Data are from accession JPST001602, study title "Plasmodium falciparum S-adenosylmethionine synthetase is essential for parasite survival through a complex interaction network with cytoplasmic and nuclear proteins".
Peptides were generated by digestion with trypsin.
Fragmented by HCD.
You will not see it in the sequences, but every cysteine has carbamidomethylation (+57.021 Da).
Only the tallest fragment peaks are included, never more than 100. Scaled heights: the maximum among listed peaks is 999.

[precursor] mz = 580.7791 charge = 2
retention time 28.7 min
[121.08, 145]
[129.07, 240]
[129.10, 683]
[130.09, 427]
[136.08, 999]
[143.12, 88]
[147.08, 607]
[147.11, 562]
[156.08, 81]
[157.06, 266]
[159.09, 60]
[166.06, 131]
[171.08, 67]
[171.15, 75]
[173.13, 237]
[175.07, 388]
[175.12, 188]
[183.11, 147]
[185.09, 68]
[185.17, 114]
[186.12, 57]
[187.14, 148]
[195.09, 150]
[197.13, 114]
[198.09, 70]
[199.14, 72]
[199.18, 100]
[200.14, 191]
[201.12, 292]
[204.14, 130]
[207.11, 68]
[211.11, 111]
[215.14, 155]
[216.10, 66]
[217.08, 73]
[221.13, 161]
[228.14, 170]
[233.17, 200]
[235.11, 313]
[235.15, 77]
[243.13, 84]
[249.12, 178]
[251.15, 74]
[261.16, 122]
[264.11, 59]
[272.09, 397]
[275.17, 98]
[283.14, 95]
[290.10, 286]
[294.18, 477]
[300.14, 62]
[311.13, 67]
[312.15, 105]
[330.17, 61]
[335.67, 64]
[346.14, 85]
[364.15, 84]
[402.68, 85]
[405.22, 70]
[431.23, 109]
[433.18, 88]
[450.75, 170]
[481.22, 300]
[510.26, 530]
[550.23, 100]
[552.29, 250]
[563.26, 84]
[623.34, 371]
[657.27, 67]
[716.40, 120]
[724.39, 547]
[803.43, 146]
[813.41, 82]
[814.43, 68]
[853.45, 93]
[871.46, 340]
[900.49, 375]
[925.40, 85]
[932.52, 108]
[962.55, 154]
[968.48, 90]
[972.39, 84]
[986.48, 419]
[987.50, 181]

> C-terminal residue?
Lysine, written K.

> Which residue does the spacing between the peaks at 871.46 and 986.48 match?
The gap equals 115.02 and corresponds to aspartate (D), which has a residue mass of 115.03.

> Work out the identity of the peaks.
147.11: y1 +K, 294.18: y2 +F, 510.26: y4 +SE, 623.34: y5 +I, 724.39: y6 +T, 871.46: y7 +F, 986.48: y8 +D, 175.07: b2 +SS, 290.10: b3 +D, 129.10: y1-H2O, 130.09: y1-NH3, 405.22: y3-H2O, 853.45: y7-H2O, 968.48: y8-H2O, 157.06: b2-H2O, 272.09: b3-H2O, 147.08: a2, 312.15: internal ISE-H2O, 330.17: internal ISE, 364.15: internal DFT

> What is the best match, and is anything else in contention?
SSDFTISEFK (confident)